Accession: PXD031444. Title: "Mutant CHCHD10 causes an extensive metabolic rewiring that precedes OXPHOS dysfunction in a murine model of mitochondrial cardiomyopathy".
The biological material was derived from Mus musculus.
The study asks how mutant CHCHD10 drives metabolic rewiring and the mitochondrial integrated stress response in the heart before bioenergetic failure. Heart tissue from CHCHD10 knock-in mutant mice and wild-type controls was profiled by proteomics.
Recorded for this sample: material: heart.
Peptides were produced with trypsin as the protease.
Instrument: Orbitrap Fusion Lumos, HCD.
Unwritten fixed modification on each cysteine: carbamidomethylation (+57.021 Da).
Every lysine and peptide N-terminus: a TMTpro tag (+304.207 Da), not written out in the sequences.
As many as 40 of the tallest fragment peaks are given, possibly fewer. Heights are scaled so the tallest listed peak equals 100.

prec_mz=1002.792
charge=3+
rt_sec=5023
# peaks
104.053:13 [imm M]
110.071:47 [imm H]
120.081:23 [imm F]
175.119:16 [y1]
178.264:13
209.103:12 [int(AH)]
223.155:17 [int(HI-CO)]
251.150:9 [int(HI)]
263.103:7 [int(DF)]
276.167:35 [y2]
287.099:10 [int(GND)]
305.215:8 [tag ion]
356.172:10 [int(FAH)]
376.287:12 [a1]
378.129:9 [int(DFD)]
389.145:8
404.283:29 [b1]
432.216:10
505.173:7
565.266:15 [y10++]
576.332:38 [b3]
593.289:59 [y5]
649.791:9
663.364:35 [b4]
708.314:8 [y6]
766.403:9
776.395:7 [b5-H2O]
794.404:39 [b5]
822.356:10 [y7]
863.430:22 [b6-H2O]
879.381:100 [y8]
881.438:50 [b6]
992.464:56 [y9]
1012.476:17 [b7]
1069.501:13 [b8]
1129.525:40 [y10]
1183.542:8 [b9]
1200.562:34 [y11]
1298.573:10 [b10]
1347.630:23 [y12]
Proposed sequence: VGDSMSMGNDFDVFAHIGNDTSETR
Probability correct: 0.99
Mods: only the fixed ones | Chemical formula: C119[13C]7H193N33[15N]2O46S2 | Calculated monoisotopic mass: 3005.3456 Da | Cleavages seen: 19 of 24 | Source protein: Protein-glutamine gamma-glutamyltransferase 2 (Tgm2, P21981) | Location: 479-503 | Protein's organism: Mus musculus | Neutral mass: 3005.354 Da